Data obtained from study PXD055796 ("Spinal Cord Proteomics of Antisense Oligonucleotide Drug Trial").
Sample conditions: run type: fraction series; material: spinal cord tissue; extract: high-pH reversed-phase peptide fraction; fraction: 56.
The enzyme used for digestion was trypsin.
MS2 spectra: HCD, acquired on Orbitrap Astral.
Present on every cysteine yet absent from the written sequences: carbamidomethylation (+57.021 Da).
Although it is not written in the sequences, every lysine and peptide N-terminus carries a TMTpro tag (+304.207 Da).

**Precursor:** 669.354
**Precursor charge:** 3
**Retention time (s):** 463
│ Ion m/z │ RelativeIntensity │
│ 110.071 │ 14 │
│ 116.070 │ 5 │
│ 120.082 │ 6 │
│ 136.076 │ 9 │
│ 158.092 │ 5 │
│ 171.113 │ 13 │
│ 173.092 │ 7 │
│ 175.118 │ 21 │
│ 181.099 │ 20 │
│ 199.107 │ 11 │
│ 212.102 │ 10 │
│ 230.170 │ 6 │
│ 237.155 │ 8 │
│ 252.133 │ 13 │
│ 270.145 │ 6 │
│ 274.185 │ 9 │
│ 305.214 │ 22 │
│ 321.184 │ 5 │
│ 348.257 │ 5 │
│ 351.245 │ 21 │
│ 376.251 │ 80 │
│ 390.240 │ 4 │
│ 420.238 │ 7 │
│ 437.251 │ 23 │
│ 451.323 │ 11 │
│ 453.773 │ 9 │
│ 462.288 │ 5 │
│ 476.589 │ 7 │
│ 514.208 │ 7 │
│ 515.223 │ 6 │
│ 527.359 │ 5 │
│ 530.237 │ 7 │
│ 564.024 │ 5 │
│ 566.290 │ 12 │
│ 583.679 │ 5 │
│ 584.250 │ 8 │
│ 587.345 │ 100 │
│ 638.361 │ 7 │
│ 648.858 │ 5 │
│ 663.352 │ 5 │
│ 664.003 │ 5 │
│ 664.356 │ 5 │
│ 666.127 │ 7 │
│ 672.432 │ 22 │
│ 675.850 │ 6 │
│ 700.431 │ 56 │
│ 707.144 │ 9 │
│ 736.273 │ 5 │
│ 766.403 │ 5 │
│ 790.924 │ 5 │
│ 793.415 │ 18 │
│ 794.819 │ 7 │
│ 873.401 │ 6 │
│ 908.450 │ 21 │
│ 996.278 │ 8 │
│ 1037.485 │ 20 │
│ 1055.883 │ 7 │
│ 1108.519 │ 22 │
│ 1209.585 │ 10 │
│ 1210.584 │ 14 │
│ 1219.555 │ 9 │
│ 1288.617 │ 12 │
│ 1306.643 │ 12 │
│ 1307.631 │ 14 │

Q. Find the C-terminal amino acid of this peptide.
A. The residue is arginine (R).

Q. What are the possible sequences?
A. APNLPTAEDNLEYVR
Est. probability: 99%
Other candidates: none found

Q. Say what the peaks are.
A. y1 +R = 175.118, y2 +V = 274.185, y3 +Y = 437.251, y4 +E = 566.290, y6 +NL = 793.415, y7 +D = 908.450, y8 +E = 1037.485, y9 +A = 1108.519, y10 +T = 1209.585, y11 +P = 1306.643, b1 +A = 376.251, b3 +PN = 587.345, b4 +L = 700.431, y1-NH3 = 158.092, y11-H2O = 1288.617, a1 = 348.257, a4 = 672.432, precursor-H2O+++ = 663.352, int. PT-CO = 171.113, int. TA = 173.092, int. PT = 199.107, int. PN = 212.102, int. PTA-H2O = 252.133, int. PTA = 270.145, imm(Y) = 136.076, tag ion = 305.214, y10 13C = 1210.584

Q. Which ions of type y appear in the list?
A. y1, y2, y3, y4, y6, y7, y8, y9, y10 and y11.

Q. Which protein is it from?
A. Crk-like protein (CRKL, P46109), residues 115 to 129.